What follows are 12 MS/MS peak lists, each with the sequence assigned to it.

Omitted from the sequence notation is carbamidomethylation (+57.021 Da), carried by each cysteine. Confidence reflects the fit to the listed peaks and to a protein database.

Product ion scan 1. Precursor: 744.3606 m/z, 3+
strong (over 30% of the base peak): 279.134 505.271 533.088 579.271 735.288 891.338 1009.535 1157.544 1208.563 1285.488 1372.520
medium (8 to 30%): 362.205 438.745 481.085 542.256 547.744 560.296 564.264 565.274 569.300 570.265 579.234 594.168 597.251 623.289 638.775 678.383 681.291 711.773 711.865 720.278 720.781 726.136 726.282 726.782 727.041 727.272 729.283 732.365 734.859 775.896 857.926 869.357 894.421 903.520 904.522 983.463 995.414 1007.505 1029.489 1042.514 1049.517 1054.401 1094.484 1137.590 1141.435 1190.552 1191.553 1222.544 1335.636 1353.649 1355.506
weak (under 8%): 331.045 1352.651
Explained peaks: 678.383 (y6) | 1009.535 (y9) | 505.271 (y9^2) | 1137.590 (y10) | 569.300 (y10^2) | 711.865 (y13^2) | 775.896 (y14^2) | 681.291 (b6) | 995.414 (b9) | 1094.484 (b10) | 1222.544 (b11) | 560.296 (y10-18^2)
Assignment: LTDMGYQEGVQPYAEGVFVK
How sure: strong

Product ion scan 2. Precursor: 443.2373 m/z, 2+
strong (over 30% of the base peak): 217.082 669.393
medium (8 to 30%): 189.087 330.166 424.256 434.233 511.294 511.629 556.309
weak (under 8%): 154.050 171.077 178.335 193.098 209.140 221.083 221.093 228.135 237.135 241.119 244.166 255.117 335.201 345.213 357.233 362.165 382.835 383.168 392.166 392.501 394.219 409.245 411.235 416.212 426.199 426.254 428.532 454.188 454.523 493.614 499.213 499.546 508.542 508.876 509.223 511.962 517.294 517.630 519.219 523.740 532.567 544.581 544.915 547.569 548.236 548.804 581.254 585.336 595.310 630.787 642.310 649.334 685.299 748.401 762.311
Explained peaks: 244.166 (y2) | 345.213 (y3) | 556.309 (y5) | 669.393 (y6) | 335.201 (y6^2) | 217.082 (b2) | 330.166 (b3) | 642.310 (b6) | 424.256 (y4-18) | 426.199 (b4-18) | 189.087 (a2) | 434.233 (parent-18^2) | 228.135 (internal-LN)
Assignment: SELNPTPK
How sure: strong

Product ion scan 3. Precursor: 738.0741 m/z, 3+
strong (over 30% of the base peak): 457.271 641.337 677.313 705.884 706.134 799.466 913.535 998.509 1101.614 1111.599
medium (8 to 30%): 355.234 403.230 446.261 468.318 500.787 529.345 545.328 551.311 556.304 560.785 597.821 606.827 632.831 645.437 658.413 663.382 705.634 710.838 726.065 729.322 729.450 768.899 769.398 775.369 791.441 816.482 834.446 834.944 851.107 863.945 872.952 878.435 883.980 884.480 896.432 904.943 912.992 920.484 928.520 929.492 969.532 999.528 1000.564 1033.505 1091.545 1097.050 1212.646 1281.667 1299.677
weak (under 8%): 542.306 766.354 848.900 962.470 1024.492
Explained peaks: 446.261 (y4) | 545.328 (y5) | 658.413 (y6) | 729.450 (y7) | 816.482 (y8) | 913.535 (y9) | 457.271 (y9^2) | 1000.564 (y10) | 500.787 (y10^2) | 1101.614 (y11) | 551.311 (y11^2) | 872.952 (y17^2) | 929.492 (y18^2) | 355.234 (b4) | 468.318 (b5) | 998.509 (b10) | 1111.599 (b11) | 1212.646 (b12) | 1299.677 (b13) | 542.306 (y11-18^2) | 863.945 (y17-18^2) | 920.484 (y18-18^2) | 1281.667 (b13-18)
Assignment: ALGLITEENGITSPSAIVGLEK
How sure: very strong

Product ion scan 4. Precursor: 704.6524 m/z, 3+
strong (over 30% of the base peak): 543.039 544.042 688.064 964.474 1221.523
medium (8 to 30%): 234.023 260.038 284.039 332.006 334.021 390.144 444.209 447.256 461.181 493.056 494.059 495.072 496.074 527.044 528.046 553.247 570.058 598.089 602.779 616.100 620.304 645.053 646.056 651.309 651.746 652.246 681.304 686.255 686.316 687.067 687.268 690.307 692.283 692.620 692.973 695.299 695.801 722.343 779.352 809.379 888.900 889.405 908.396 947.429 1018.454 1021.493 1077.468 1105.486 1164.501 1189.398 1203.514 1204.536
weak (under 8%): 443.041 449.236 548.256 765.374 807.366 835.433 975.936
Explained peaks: 449.236 (y5) | 779.352 (y9) | 908.396 (y10) | 1105.486 (b9)
Assignment: SPEECEIFLVEGDSAGGSTK
How sure: strong

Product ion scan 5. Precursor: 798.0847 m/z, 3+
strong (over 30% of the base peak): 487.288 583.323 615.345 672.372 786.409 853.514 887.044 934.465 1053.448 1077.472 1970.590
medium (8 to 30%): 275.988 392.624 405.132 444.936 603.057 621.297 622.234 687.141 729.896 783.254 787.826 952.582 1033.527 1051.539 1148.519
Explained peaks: 487.288 (y5) | 615.345 (y6) | 672.372 (y7) | 934.465 (y9) | 1033.527 (y10) | 853.514 (b8) | 952.582 (b9)
Assignment: QLSILNAIVEDYVDFGQPVGSK
How sure: strong

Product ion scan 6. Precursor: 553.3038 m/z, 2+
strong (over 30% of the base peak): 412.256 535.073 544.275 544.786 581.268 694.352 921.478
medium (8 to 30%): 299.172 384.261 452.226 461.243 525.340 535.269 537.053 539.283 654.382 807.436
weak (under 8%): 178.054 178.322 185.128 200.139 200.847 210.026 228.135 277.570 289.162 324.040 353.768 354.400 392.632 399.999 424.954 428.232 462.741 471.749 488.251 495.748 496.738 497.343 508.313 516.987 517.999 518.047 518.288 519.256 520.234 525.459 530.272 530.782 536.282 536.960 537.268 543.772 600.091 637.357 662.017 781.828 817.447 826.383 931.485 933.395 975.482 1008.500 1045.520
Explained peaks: 289.162 (y2) | 452.226 (y3) | 581.268 (y4) | 694.352 (y5) | 807.436 (y6) | 921.478 (y7) | 461.243 (y7^2) | 185.128 (b2) | 299.172 (b3) | 412.256 (b4) | 525.340 (b5) | 654.382 (b6) | 817.447 (b7) | 931.485 (b8) | 508.313 (b5-17) | 637.357 (b6-17) | 384.261 (a4) | 497.343 (a5) | 544.786 (parent-17^2) | 200.139 (internal-IN-28) | 228.135 (internal-IN)
Assignment: AINIIEYNR
How sure: very strong

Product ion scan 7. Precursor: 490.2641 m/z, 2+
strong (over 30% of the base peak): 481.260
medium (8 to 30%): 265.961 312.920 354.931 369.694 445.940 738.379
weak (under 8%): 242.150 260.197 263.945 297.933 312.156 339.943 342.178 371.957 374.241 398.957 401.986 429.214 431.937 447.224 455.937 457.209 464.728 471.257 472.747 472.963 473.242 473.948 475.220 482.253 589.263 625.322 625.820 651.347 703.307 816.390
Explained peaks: 260.197 (y2) | 374.241 (y3) | 651.347 (y5) | 738.379 (y6) | 369.694 (y6^2) | 242.150 (b2) | 471.257 (y4-17) | 312.156 (b3-17) | 475.220 (b4-17) | 589.263 (b5-17) | 703.307 (b6-17) | 816.390 (b7-17) | 481.260 (parent-18^2) | 342.178 (internal-NNI)
Assignment: QLSYNNIK
How sure: very strong

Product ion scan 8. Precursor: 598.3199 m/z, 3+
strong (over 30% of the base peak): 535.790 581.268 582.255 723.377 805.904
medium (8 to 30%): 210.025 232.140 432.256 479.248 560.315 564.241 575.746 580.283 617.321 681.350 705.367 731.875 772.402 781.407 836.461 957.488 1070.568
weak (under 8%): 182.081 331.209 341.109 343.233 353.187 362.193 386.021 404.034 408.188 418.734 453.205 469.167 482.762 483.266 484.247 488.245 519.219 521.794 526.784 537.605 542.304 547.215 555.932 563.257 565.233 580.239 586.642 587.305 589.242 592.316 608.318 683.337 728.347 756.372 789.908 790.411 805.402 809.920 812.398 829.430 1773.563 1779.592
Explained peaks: 232.140 (y2) | 331.209 (y3) | 432.256 (y4) | 560.315 (y5) | 723.377 (y6) | 362.193 (y6^2) | 836.461 (y7) | 418.734 (y7^2) | 482.762 (y8^2) | 484.247 (y12^3) | 789.908 (y13^2) | 343.233 (b3) | 587.305 (b5) | 829.430 (b7) | 957.488 (b8) | 479.248 (b8^2) | 1070.568 (b9) | 535.790 (b9^2) | 617.321 (b10^2) | 681.350 (b11^2) | 731.875 (b12^2) | 781.407 (b13^2) | 809.920 (b14^2) | 542.304 (y5-18) | 705.367 (y6-18) | 353.187 (y6-18^2) | 812.398 (b7-17) | 526.784 (b9-18^2) | 608.318 (b10-18^2) | 772.402 (b13-18^2) | 592.316 (parent-18^3) | 790.411 (y13^2+i)
Assignment: TLKDELEQIYQTVGR
How sure: very strong

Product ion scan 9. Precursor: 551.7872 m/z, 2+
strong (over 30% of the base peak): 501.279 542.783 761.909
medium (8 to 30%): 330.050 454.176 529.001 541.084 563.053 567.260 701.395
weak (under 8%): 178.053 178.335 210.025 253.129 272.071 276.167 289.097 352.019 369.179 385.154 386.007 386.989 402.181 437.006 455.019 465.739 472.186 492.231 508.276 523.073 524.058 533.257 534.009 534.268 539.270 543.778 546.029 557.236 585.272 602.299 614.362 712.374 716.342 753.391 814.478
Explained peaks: 276.167 (y2) | 501.279 (y4) | 614.362 (y5) | 701.395 (y6) | 814.478 (y7) | 289.097 (b2) | 402.181 (b3) | 602.299 (b5) | 272.071 (b2-17) | 385.154 (b3-17) | 472.186 (b4-17) | 585.272 (b5-17) | 542.783 (parent-18^2)
Assignment: QCLSLPQTR
How sure: very strong

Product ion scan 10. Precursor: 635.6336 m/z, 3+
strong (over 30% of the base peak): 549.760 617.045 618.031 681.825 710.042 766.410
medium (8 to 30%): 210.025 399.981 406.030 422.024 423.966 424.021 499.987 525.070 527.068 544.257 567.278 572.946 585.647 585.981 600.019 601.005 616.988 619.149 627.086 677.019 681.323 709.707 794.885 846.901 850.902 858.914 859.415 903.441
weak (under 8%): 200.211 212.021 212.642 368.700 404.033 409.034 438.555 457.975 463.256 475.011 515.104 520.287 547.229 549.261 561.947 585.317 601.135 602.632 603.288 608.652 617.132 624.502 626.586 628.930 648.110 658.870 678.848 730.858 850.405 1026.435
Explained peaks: 681.323 (y11^2) | 730.858 (y12^2) | 794.885 (y13^2) | 858.914 (y14^2) | 572.946 (y14^3) | 544.257 (b5) | 850.405 (y14-17^2) | 681.825 (y11^2+i) | 850.902 (y14-17^2+i) | 859.415 (y14^2+i)
Assignment: GMQQVPEETPYFHDVK
How sure: strong

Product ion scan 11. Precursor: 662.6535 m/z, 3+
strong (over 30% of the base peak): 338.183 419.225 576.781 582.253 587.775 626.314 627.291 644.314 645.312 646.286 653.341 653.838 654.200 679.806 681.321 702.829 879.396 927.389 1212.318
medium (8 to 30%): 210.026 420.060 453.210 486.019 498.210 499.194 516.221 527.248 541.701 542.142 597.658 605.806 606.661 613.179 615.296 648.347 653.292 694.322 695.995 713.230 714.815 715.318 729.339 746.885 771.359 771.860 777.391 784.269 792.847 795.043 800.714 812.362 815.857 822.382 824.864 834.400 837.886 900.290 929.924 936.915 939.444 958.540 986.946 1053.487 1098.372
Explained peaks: 939.444 (y8) | 1053.487 (y9) | 527.248 (y9^2) | 576.781 (y10^2) | 626.314 (y11^2) | 746.885 (y14^2) | 834.400 (b9) | 646.286 (b7-18)
Assignment: GYDSAGIAVVNDDNTTVFK
How sure: strong

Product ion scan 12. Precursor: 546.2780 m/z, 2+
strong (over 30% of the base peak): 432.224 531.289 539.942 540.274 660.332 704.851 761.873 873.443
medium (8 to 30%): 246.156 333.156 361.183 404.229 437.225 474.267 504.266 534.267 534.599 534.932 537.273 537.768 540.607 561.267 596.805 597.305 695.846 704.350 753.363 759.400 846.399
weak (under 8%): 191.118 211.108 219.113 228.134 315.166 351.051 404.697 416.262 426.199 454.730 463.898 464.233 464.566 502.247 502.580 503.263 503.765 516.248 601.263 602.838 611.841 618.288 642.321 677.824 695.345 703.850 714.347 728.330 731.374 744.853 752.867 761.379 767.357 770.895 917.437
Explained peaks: 246.156 (y2) | 361.183 (y3) | 474.267 (y4) | 531.289 (y5) | 660.332 (y6) | 759.400 (y7) | 873.443 (y8) | 437.225 (y8^2) | 219.113 (b2) | 333.156 (b3) | 432.224 (b4) | 561.267 (b5) | 618.288 (b6) | 731.374 (b7) | 846.399 (b8) | 917.437 (b9) | 642.321 (y6-18) | 502.247 (y9-17^2) | 601.263 (b6-17) | 714.347 (b7-17) | 191.118 (a2) | 404.229 (a4) | 537.273 (parent-18^2) | 537.768 (parent-17^2)
Assignment: AFNVEGLDAR
How sure: very strong

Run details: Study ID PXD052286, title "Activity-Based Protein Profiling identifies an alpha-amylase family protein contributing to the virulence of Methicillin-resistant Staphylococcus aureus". Sample organism: Staphylococcus aureus. The sample: strain: USA300 JE2; material: cells; medium: tryptic soy agar with 100 mM MgCl2; time: 24 h growth; extract: streptavidin enrichment of probe-labelled proteins. The digesting enzyme was trypsin. Mass spectrometer: LTQ Orbitrap. Fragmentation method: CID.